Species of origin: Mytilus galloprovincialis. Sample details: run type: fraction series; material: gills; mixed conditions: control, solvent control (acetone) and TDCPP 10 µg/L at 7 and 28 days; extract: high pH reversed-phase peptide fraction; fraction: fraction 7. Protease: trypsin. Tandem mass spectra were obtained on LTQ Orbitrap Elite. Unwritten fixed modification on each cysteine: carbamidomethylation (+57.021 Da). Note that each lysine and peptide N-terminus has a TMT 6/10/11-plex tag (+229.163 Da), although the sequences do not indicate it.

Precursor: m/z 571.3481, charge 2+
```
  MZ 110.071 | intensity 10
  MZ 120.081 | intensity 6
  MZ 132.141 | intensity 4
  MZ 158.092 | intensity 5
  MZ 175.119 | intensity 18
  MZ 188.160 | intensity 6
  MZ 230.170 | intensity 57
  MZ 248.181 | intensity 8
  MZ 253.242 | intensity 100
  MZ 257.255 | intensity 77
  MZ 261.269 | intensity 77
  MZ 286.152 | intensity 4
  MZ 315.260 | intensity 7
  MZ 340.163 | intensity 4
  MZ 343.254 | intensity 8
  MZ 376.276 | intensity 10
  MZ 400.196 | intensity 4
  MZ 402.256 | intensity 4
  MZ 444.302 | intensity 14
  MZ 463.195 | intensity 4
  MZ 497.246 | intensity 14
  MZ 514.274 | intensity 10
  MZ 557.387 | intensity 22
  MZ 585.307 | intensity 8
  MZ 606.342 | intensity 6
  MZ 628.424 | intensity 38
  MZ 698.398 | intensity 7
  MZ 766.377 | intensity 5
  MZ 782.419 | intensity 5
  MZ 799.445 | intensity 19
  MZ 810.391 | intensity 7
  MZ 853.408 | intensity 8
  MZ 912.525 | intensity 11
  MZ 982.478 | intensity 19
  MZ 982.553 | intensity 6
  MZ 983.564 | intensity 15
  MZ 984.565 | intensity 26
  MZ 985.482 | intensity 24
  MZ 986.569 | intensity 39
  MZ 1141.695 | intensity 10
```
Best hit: LTLAPNQR, 99%
Molecular formula: C47[13C]4H89N14[15N]O14; Monoisotopic mass: 1140.6818 Da; Error: -0.1 ppm; Explained intensity: 35%; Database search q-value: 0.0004; Protein match: Partitioning defective protein 6 (MGAL_10B061622, A0A8B6F0G8); Species: Mytilus galloprovincialis; Neutral mass: 1140.682 Da; Order not fixed by the main ion series: P5-Q7
Fragment annotation:
* 175.12 = y1
* 514.27 = y4
* 585.31 = y5
* 698.40 = y6
* 799.45 = y7
* 343.25 = b1
* 444.30 = b2
* 557.39 = b3
* 628.42 = b4
* 158.09 = y1-NH3
* 286.15 = y2-NH3
* 400.20 = y3-NH3
* 497.25 = y4-NH3
* 782.42 = y7-NH3
* 315.26 = a1
* 1141.70 = precursor
* 340.16 = internal PNQ
* 230.17 = cleaved tag